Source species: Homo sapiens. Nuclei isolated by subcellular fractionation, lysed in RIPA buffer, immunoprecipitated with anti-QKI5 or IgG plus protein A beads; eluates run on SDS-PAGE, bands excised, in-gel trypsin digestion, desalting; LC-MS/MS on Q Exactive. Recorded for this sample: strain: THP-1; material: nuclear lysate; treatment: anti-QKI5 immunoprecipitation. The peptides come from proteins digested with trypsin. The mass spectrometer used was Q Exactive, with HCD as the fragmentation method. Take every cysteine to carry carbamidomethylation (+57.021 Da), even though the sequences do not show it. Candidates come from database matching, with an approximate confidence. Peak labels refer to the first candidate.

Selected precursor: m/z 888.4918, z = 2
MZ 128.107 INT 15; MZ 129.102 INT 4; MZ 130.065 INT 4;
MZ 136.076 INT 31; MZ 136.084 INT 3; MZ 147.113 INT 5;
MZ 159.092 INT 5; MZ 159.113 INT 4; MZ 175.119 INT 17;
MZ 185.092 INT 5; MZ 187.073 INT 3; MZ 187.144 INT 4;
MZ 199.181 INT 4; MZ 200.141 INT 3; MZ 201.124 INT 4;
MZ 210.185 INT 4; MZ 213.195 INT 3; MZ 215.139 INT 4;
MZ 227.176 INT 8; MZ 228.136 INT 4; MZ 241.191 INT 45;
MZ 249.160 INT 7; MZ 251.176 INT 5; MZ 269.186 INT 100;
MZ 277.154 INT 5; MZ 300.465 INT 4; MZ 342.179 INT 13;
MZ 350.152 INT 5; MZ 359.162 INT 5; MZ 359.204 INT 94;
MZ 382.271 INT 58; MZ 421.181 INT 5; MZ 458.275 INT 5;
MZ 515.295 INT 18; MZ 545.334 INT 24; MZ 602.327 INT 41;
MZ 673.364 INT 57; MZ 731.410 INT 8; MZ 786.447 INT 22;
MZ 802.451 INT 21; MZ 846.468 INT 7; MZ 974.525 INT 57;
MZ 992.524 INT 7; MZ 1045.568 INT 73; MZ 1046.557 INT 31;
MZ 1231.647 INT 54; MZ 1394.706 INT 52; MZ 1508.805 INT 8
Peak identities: [(175.119, "y(1)"), (359.204, "y(3)"), (458.275, "y(4)"), (515.295, "y(5)"), (602.327, "y(6)"), (269.186, "b(2)"), (382.271, "b(3)"), (545.334, "b(4)"), (342.179, "y(3)-NH3"), (251.176, "b(2)-H2O"), (128.107, "a(1)"), (241.191, "a(2)"), (185.092, "int. PS"), (187.144, "int. TL-CO"), (199.181, "int. LI-CO"), (200.141, "int. KA"), (215.139, "int. TL"), (227.176, "int. LI"), (249.160, "int. IY-CO"), (277.154, "int. IY"), (136.076, "imm(Y)")]
Proposed sequence: (ac)-LLIYKASTLESGVPSR, 0.85
Theoretical neutral mass: 1774.9829 Da
Intensity explained: 52%
Cleavages seen: 8 of 15
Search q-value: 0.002
Measured neutral mass: 1774.969 Da
Order not fixed by the main ion series: L1-L2, K5-E10, P14-S15